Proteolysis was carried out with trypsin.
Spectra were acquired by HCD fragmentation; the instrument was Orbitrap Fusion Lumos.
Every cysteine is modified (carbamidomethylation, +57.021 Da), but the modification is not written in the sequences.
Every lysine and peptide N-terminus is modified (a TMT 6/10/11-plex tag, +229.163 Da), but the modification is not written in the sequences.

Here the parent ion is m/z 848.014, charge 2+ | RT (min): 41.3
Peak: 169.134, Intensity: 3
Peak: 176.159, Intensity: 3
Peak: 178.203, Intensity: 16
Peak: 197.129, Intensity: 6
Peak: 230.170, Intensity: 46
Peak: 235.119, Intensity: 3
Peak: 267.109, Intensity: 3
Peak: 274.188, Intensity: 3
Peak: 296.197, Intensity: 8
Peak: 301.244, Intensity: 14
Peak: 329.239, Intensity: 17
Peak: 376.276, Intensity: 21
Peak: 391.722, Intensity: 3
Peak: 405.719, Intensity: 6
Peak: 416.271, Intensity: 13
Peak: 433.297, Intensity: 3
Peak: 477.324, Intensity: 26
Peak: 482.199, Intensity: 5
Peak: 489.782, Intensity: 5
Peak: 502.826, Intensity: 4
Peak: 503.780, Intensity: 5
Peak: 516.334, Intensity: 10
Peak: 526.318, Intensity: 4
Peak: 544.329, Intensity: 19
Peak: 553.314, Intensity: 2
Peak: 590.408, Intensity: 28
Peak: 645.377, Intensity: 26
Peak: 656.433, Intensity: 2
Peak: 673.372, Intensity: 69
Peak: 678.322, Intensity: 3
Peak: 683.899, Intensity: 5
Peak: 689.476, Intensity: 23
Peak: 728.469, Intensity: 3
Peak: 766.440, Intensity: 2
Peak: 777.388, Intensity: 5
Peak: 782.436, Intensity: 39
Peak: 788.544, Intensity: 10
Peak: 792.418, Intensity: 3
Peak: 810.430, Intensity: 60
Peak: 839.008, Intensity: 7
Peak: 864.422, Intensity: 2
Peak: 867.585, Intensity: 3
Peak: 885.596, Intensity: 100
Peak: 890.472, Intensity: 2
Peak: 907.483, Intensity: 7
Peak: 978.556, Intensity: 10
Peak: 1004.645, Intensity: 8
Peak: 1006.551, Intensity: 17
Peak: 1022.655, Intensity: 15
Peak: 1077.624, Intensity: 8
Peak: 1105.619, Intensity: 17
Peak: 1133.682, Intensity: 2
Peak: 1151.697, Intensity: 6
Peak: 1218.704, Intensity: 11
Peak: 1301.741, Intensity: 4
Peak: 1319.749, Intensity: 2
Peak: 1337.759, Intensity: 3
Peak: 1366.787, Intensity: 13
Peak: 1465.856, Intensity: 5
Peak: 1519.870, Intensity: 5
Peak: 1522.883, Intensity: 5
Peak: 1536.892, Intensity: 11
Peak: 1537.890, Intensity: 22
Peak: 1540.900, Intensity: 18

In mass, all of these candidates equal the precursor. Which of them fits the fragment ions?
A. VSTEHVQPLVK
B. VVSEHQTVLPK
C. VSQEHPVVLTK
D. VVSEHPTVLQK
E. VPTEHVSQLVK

Selected: C, VSQEHPVVLTK.

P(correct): 99%
Annotated peaks:
y6	885.60
b4	673.37
b5	810.43
whole tag	230.17
a5	782.44
y3	590.41
a4	645.38
y2	477.32
y4	689.48
y1	376.28
b3	544.33
b7	1006.55
b8	1105.62
b1	329.24
y7	1022.66
a1	301.24
y10	1366.79
b2	416.27
b9	1218.70
y5	788.54
a3	516.33
a7	978.56
a8	1077.62
internal-PVV	296.20
y7-H2O	1004.65
b6	907.48
precursor-H2O++	839.01
y8	1151.70
internal-PV	197.13
b5++	405.72
b7++	503.78
internal-SQEH	482.20
y10++	683.90
b3-H2O	526.32
y7-H2O++	502.83
b10-H2O	1301.74
b5-H2O	792.42
y6-H2O	867.59
internal-PV-CO	169.13
internal-EH	267.11
internal-HP	235.12
b8++	553.31
y8-H2O	1133.68
b10	1319.75